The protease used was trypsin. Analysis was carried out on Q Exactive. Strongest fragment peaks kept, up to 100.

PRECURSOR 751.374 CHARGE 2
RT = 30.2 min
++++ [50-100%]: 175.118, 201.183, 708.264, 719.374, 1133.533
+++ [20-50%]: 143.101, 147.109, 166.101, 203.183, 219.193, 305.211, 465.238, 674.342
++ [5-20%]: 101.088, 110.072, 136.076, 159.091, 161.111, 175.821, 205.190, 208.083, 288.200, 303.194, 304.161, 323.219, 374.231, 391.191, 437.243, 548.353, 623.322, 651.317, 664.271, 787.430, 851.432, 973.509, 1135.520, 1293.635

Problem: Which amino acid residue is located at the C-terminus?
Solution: The residue is arginine (R).

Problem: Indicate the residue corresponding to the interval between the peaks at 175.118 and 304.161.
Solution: The difference is 129.043, which corresponds to glutamate (E), residue mass 129.043.

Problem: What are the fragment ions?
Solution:
* 175.118 = y1
* 304.161 = y2
* 391.191 = y3
* 465.238 = b1
* 651.317 = b2
* 851.432 = b4
* 674.342 = y6-64
* 787.430 = y7-64
* 973.509 = y8-64
* 437.243 = a1
* 623.322 = a2
* 719.374 = precursor-64^2
* 159.091 = Imm-W
* 305.211 = tag ion

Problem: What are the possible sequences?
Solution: (+304.21)-C(+57.02)WISIM(+15.99)SER (very high)

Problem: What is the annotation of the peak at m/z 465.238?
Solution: The ion observed at m/z 465.238 is b1. It represents the first residue (C), charge 1+.

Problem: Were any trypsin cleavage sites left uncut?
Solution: No.

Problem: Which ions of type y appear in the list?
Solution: y1, y2 and y3.